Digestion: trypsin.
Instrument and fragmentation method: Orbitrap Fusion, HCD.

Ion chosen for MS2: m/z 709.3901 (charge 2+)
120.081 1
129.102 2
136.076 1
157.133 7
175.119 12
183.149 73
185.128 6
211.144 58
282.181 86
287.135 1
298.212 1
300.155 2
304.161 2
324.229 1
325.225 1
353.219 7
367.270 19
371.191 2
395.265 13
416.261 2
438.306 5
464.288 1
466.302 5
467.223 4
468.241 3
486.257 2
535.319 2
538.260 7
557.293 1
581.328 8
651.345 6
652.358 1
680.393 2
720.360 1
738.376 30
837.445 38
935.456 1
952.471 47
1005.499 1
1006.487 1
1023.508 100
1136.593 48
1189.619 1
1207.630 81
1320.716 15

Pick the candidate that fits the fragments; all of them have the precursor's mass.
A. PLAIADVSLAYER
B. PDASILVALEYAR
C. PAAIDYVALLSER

Pick A, PLAIADVSLAYER.

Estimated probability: 0.99
Peak assignments: 175.119 is y(1)+; 304.161 is y(2)+; 467.223 is y(3)+; 538.260 is y(4)+; 651.345 is y(5)+; 738.376 is y(6)+; 837.445 is y(7)+; 952.471 is y(8)+; 1023.508 is y(9)+; 1136.593 is y(10)+; 1207.630 is y(11)+; 1320.716 is y(12)+; 211.144 is b(2)+; 282.181 is b(3)+; 395.265 is b(4)+; 466.302 is b(5)+; 581.328 is b(6)+; 680.393 is b(7)+; 287.135 is y(2)-NH3+; 720.360 is y(6)-H2O+; 1005.499 is y(9)-H2O+; 1006.487 is y(9)-NH3+; 1189.619 is y(11)-H2O+; 183.149 is a(2)+; 367.270 is a(4)+; 438.306 is a(5)+; 157.133 is int(LA-CO); 185.128 is int(LA); 298.212 is int(LAI); 300.155 is int(IAD); 371.191 is int(AIAD); 136.076 is imm. Y